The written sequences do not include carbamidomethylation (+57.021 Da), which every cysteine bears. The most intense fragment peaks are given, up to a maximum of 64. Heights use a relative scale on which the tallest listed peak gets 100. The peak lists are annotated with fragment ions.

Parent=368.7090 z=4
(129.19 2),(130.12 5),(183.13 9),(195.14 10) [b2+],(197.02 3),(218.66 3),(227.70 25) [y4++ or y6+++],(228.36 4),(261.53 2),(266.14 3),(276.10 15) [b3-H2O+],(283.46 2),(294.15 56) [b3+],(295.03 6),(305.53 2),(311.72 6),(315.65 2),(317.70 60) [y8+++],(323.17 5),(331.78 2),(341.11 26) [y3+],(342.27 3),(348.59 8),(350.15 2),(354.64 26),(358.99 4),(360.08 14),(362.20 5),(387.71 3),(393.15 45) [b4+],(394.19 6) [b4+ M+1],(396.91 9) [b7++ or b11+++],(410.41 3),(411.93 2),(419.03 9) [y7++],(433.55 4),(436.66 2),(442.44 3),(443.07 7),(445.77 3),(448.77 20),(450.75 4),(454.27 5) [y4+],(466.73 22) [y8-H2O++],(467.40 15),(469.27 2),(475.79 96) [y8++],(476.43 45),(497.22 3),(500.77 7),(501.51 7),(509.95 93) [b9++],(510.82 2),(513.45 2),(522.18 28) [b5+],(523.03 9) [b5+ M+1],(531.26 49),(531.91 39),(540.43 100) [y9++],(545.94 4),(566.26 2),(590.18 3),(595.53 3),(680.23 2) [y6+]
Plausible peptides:
1) HGVVENRPELGHK, 99%
PTMs: none | Monoisotopic mass: 1470.7692 Da | Bonds covered: 8 of 12 | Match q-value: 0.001 | Stretches of unproven order: H1-G2, P8-E9, G11-K13

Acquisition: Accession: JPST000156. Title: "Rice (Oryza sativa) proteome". Organism of origin: Oryza sativa. Sample conditions: material: undifferentiated cultured cells; extract: tryptic digest; fraction: SCX fraction 5. Digestion of the proteins employed trypsin. The instrument in this experiment was LTQ Orbitrap. Fragment tolerance: 0.5 m/z.